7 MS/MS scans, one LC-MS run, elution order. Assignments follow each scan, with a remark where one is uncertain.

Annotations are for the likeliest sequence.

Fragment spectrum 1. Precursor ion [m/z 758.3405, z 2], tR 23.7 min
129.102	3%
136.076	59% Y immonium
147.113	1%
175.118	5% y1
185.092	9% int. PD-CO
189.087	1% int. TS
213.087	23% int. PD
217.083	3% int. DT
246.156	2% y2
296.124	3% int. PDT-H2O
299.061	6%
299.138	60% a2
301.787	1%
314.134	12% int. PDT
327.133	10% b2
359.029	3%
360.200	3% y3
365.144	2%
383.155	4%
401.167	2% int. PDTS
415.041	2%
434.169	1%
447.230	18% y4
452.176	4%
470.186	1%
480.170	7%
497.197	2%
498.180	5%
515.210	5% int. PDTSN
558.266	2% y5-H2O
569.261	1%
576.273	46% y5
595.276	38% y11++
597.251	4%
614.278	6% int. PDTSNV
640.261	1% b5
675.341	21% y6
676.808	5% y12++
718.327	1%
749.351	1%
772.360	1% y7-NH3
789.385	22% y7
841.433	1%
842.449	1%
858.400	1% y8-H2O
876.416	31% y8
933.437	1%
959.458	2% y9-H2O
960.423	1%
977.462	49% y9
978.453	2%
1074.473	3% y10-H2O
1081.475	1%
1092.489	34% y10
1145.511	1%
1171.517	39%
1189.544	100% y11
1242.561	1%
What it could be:
- YYPDTSNVESNAR	99%
Molecular formula: C64H94N18O25
Precursor mass error: +1.8 ppm
Source protein: HECT-type E3 ubiquitin transferase (SMACR_06263, A0A8S8ZDN5)

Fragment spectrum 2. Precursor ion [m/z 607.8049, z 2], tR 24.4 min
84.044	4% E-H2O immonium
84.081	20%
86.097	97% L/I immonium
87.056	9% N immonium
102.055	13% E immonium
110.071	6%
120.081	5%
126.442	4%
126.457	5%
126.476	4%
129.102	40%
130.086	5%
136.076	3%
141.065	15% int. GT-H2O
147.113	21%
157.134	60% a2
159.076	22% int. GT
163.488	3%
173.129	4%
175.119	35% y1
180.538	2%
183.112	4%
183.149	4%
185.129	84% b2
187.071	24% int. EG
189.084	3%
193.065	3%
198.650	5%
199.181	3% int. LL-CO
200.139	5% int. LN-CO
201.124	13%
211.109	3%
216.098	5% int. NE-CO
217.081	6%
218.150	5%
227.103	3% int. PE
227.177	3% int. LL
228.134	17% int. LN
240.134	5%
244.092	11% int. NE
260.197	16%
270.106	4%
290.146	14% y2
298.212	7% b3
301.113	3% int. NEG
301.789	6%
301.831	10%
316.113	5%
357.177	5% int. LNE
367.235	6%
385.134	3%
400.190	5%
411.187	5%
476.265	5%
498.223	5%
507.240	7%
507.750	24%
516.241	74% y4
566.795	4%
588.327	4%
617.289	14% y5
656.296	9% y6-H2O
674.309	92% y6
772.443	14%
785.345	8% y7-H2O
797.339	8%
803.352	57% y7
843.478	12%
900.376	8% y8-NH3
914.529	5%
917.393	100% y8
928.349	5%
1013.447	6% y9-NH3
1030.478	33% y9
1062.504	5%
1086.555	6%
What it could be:
- ALLNEGTPEDR	99%
Molecular formula: C50H83N15O20
Precursor mass error: +1.1 ppm
Source protein: AMP-activated protein kinase glycogen-binding domain-containing protein (SMACR_07073, A0A8S8ZLW7)

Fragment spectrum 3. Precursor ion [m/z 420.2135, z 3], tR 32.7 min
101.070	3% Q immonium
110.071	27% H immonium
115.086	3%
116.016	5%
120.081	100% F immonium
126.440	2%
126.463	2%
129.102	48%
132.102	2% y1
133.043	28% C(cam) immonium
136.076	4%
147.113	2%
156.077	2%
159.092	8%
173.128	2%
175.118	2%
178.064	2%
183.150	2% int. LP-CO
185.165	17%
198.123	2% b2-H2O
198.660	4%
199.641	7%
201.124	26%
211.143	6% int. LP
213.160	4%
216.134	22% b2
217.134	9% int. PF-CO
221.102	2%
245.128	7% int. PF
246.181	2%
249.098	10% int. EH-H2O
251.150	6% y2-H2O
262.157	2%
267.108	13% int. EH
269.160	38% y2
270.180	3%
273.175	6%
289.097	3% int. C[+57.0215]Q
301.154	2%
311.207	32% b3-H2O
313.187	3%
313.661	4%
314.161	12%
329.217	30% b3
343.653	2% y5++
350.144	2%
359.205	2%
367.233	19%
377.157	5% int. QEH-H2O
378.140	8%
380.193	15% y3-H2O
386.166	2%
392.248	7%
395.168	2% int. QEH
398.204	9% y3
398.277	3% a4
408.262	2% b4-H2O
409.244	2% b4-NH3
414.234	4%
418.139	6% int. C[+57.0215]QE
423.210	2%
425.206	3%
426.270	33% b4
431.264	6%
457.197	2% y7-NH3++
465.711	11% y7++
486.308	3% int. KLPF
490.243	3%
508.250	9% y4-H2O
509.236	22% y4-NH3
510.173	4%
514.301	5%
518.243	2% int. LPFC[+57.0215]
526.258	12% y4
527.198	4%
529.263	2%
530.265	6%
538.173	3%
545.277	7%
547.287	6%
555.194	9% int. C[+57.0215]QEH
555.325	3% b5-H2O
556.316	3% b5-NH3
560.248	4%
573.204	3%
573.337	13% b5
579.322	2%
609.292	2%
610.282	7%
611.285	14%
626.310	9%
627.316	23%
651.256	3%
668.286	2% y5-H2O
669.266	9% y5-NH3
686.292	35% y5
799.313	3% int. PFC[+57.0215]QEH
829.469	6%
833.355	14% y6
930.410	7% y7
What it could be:
- SKLPFC[+57.0215]QEHL	98%
Molecular formula: C56H87N15O16S
Precursor mass error: +0.9 ppm
Source protein: CENP-V/GFA domain-containing protein (SMACR_06573, A0A8S8ZSD7)

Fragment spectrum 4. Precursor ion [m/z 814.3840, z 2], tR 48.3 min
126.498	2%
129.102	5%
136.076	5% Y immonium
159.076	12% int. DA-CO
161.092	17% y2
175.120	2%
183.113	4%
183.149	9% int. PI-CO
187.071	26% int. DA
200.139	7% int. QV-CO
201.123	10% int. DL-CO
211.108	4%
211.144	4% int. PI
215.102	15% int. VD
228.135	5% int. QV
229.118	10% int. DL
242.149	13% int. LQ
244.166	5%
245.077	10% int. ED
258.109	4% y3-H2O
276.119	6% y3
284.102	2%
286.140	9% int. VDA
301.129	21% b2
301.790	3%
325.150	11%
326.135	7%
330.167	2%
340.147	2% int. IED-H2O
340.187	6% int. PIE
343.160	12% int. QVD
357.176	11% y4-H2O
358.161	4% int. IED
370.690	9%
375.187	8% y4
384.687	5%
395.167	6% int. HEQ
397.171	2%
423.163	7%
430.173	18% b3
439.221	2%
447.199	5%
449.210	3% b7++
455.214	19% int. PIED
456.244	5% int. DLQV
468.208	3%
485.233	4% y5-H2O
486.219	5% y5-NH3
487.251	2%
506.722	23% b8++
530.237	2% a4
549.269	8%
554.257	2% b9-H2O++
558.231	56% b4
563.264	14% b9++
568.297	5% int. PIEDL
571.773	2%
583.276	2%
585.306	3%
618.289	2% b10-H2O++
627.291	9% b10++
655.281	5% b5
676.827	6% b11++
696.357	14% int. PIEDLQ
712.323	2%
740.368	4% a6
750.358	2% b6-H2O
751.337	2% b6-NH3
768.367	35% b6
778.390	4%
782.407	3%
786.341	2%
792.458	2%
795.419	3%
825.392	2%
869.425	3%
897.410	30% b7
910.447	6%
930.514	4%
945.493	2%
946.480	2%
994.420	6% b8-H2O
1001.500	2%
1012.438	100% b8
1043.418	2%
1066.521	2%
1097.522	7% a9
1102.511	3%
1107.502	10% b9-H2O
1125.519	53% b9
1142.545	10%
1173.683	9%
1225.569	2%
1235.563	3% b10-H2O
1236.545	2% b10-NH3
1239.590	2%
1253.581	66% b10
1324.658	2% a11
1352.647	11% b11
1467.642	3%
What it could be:
- YHEQPIEDLQVDAA	99%
Molecular formula: C71H106N18O26
Precursor mass error: +0.5 ppm
Source protein: mRNA decay factor PAT1 domain-containing protein (SMACR_04662, A0A8S8ZVE5)

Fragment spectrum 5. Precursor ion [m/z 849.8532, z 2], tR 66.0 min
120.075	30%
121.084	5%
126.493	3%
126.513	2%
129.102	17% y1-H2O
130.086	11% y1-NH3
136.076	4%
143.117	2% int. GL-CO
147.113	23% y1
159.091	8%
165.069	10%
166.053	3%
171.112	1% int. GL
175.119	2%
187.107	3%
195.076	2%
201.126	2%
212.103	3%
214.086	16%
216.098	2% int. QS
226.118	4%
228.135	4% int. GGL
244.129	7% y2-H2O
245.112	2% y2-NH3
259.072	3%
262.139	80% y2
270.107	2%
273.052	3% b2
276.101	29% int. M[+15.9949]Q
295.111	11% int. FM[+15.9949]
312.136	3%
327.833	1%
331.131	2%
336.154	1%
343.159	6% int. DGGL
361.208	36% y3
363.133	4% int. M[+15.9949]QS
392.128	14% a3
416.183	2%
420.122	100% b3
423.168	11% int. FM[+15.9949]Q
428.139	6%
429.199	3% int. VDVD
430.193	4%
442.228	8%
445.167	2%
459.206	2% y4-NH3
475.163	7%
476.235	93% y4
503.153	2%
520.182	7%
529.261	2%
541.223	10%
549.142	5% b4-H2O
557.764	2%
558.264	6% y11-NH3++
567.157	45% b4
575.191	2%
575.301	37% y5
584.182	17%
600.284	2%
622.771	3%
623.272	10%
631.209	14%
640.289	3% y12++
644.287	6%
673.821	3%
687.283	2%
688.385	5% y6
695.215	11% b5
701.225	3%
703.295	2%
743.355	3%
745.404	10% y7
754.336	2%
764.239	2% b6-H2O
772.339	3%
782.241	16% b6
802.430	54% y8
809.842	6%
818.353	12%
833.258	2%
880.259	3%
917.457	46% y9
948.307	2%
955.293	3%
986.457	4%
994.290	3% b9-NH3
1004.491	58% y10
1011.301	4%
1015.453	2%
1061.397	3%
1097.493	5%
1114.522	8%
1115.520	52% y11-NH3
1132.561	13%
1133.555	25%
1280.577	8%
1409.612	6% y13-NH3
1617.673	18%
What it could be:
- C[+39.9949]EFM[+15.9949]QSDGGLVDVDK	75%

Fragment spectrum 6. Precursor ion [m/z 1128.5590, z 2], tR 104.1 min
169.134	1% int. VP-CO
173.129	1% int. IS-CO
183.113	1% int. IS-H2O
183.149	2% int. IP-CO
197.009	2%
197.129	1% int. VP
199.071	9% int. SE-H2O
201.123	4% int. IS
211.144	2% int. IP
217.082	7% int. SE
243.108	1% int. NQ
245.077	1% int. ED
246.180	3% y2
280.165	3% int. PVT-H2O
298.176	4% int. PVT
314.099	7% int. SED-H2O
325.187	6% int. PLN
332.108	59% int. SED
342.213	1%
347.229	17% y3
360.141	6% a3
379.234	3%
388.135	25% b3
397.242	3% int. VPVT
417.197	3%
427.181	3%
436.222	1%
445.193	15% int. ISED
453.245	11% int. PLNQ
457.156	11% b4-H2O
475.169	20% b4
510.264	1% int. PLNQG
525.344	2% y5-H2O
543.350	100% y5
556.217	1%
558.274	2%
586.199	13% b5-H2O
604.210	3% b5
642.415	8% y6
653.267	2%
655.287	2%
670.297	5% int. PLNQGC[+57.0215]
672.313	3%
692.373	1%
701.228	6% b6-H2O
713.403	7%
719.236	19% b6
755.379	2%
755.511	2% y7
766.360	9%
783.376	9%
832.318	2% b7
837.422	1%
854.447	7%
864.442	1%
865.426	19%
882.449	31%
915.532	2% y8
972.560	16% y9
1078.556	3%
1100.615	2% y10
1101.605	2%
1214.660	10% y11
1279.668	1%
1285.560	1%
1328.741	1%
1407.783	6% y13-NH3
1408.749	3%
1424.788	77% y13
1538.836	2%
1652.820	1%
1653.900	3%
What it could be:
- C[+39.9949]MISEDIPLNQGC[+57.0215]LVPVTVK	70%

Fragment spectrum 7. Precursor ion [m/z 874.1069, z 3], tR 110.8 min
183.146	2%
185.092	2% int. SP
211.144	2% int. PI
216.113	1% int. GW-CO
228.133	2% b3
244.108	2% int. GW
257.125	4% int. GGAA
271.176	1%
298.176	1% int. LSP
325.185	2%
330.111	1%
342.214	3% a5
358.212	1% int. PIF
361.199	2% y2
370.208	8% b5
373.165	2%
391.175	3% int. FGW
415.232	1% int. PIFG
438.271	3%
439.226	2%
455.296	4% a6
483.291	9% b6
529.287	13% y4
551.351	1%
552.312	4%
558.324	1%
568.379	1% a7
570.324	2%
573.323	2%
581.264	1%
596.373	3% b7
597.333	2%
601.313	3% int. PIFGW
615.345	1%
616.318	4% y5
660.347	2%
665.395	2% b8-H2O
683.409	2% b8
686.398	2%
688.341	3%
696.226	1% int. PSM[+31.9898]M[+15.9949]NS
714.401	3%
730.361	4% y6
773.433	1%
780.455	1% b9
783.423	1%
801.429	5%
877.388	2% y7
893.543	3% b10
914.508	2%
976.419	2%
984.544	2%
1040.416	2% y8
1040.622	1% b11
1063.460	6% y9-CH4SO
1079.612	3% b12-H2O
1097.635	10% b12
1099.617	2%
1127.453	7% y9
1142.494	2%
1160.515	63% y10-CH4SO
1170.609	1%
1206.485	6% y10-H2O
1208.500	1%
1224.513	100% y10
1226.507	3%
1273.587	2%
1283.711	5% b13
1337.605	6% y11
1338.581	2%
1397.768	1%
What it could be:
- LGGAAILSPIFGWLPSM[+31.9898]M[+15.9949]NSPAWR	90%
Molecular formula: C120H182N30O32S2
Precursor mass error: +0.4 ppm
Source protein: Importin N-terminal domain-containing protein (SMACR_03526, A0A8S9A677)

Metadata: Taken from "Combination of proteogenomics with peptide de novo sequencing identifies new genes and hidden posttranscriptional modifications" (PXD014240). The sample was taken from Sordaria macrospora. Sample details: strain: R19027 (wild type); genotype: wild type; genome: PRJNA391581; material: mycelium; time: 7 days; medium: BMM liquid medium; method: trypsin digestion, pH 8. The sample was digested using trypsin.